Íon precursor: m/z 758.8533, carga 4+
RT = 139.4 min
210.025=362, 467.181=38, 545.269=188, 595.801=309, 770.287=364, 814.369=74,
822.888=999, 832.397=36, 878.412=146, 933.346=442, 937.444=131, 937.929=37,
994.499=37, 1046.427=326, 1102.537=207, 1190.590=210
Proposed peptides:
* HGNSMQDYILTQPDDSKGNVNNGSVWR: very likely, 90%
Mods: none | Formula: C127H194N40O45S | Share of listed intensity explained: 71% | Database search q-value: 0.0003 | Source protein: Outer membrane ferric siderophore receptor (PP_0861, Q88PI9) | Measured neutral mass: 3031.384 Da
Ion assignments:
y7+	832.40
y10+	1102.54
y15++	822.89
y17++	937.44
b7+	770.29
b8+	933.35
b8++	467.18
b9+	1046.43
y15-NH3++	814.37
y16-NH3++	878.41

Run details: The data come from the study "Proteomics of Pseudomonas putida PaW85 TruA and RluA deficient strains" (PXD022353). Material from Pseudomonas putida KT2440 was analysed. The sample: strain: PaW85 (KT2440 isogenic); material: whole cells; genotype: rluA deletion; medium: M9 glucose + casamino acids; time: mid-log phase. enzyme=trypsin. Data were collected on LTQ Orbitrap XL.